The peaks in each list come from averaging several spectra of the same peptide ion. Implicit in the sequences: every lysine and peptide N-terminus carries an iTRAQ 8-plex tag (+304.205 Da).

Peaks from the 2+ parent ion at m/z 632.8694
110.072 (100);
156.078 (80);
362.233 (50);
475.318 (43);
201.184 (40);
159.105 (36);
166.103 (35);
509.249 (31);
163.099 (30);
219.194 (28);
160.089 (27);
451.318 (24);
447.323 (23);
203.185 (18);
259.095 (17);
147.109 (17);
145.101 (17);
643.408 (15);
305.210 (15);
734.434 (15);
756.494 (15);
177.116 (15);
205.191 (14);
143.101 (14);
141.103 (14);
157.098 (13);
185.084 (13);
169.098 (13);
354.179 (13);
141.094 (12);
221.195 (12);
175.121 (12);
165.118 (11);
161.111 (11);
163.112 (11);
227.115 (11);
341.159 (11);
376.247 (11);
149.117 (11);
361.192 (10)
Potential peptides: {"GIPALPAGGAH": "99%"}
Modifications: only the fixed ones
Formula: C50[13C]7H93N16[15N]O15
Calculated monoisotopic mass: 1263.7242 Da
Protein: Chaperone protein HscA (hscA, P0A6Z1)
Organism: Escherichia coli
Order not fixed by the main ion series: P3-A4, P6-A7
Peaks accounted for:
* 110.072 = immonium H
* 156.078 = y1
* 362.233 = b1
* 475.318 = b2
* 509.249 = y6
* 447.323 = a2
* 643.408 = b4
* 305.210 = tag ion
* 756.494 = b5
* 141.103 = internal-PA-CO
* 169.098 = internal-PA
* 354.179 = internal-PAGGA
* 227.115 = y2
* 341.159 = y4

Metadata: The sample was obtained from Escherichia coli. The experiment used HCD for fragmentation.